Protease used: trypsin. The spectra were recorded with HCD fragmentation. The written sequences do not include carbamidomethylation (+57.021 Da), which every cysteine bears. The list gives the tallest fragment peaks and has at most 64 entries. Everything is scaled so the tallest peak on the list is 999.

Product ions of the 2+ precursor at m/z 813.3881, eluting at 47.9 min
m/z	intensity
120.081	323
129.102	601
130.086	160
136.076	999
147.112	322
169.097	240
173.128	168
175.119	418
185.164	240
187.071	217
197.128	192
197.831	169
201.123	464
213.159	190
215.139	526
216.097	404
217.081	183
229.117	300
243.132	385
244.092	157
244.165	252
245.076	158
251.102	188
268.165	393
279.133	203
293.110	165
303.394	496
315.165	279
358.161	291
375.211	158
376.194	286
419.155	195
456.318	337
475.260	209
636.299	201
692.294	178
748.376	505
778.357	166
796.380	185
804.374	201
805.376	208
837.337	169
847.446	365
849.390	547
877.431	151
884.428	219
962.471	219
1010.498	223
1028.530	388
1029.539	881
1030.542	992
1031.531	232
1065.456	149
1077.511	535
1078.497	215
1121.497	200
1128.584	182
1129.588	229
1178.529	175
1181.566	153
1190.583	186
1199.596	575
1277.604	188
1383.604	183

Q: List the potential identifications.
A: LEDSGNYVCIVSNR 99%

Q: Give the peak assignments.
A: 136.076 is imm Y; 175.119 is y1; 215.139 is a2; 243.132 is b2; 358.161 is b3; 376.194 is y3; 475.260 is y4; 748.376 is y6; 804.374 is precursor-H2O^2; 847.446 is y7; 1010.498 is y8; 1181.566 is y10

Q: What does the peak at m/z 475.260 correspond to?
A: m/z 475.260 represents y4, namely the last 4 residues (VSNR), charge 1+.

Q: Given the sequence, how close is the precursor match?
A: The calculated m/z comes out at 813.3830, for an error of +6.2 ppm.

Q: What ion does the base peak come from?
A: The ion imm Y accounts for m/z 136.076: the immonium ion of tyrosine.